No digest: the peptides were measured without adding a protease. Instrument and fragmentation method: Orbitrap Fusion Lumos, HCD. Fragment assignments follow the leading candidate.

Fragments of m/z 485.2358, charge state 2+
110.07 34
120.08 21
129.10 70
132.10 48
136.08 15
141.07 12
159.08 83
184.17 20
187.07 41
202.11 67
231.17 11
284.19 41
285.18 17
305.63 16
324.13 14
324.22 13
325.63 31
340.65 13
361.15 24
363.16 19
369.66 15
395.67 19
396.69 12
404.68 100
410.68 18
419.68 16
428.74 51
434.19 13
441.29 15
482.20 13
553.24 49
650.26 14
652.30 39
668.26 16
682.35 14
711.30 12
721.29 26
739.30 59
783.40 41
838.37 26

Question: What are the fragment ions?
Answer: 132.10 is y1; 231.17 is y2; 682.35 is y6; 783.40 is y7; 187.07 is b2; 668.26 is b6; 739.30 is b7; 838.37 is b8; 419.68 is b8++; 650.26 is b6-H2O; 325.63 is b6-H2O++; 721.29 is b7-H2O; 361.15 is b7-H2O++; 410.68 is b8-H2O++; 159.08 is a2; 711.30 is a7; 324.13 is int DHA; 482.20 is int TQDH; 110.07 is imm H

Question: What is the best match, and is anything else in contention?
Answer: DATQDHAVL
Probability correct: 99%

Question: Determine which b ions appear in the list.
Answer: b2, b6, b7 and b8.

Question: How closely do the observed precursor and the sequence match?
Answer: The expected m/z is 485.2354, making the error +0.7 ppm.

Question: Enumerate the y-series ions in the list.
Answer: y1, y2, y6 and y7.